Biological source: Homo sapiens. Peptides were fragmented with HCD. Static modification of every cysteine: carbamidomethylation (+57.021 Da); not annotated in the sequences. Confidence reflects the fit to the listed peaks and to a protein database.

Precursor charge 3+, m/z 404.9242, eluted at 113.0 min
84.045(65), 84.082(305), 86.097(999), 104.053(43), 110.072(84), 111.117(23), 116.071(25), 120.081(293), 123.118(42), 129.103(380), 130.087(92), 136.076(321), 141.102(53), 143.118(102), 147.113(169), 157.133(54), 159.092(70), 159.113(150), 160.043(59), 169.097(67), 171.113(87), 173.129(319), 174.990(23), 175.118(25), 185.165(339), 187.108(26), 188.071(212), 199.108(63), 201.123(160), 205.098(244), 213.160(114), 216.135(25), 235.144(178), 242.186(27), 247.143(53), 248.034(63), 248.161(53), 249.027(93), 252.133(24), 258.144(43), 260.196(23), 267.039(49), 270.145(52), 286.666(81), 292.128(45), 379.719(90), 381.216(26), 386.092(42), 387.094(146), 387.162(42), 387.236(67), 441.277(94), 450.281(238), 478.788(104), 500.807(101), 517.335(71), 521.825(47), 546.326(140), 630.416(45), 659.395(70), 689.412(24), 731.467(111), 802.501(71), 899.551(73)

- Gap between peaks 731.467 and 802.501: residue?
  The spacing comes out at 71.034. That corresponds to alanine (A), residue mass 71.037.

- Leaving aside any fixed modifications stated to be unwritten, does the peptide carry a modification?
  No, nothing to report.

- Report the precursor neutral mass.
  The m/z less the proton mass (1.00728), all multiplied by 3, is 1211.751 Da.

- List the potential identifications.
  IVTPATILKEK [0.99]

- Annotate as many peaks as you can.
  86.10 is immonium L/I, 129.10 is y1-H2O, 185.17 is a2, 84.08 is immonium K-NH3, 450.28 is y8(2+), 147.11 is y1, 213.16 is b2, 731.47 is y6, 500.81 is y9(2+), 441.28 is y8-H2O(2+), 130.09 is y1-NH3, 899.55 is y8, 517.34 is y4, 802.50 is y7, 84.05 is immonium E-H2O, 270.15 is TPA internal, 630.42 is y5, 258.14 is y2-H2O, 252.13 is TPA-H2O internal

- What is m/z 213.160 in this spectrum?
  The peak at m/z 213.160 belongs to b2, i.e. the first 2 residues (IV), charge 1+.